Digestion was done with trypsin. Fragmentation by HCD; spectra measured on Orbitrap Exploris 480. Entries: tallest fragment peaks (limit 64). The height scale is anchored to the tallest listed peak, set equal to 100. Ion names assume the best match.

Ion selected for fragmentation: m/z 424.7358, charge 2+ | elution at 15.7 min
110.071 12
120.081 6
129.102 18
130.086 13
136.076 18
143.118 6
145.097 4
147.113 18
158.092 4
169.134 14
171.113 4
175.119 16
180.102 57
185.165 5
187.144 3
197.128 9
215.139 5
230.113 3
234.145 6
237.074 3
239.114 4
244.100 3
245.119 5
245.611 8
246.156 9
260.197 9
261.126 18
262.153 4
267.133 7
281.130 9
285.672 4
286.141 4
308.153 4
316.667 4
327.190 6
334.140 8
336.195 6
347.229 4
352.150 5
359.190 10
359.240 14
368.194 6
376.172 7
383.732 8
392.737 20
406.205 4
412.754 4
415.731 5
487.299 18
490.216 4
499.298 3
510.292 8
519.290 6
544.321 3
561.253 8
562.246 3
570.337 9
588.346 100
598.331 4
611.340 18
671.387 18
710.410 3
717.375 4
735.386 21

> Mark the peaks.
y1 +R: 175.119
y2 +A: 246.156
y3 +L: 359.240
y4 +Q: 487.299
y5 +T: 588.346
y6 +M[Oxidation]: 735.386
y6 2+: 368.194
b2 +LM[Oxidation]: 261.126
y1-NH3: 158.092
y5-H2O: 570.337
y5-H2O 2+: 285.672
y6-CH4SO: 671.387
y6-H2O: 717.375
y6-CH4SO 2+: 336.195
y6-H2O 2+: 359.190
b2-CH4SO: 197.128
parent-CH4SO 2+: 392.737
parent-H2O 2+: 415.731

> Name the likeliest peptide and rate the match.
#1 LM[Oxidation]TQLAR | 99%

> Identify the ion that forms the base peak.
m/z 588.346 is y5: the last 5 residues (TQLAR), charge 1+.

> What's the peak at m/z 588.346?
m/z 588.346 represents y5, namely the last 5 residues (TQLAR), charge 1+.

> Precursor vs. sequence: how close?
The m/z should be 424.7366 in theory, so the error is -1.8 ppm.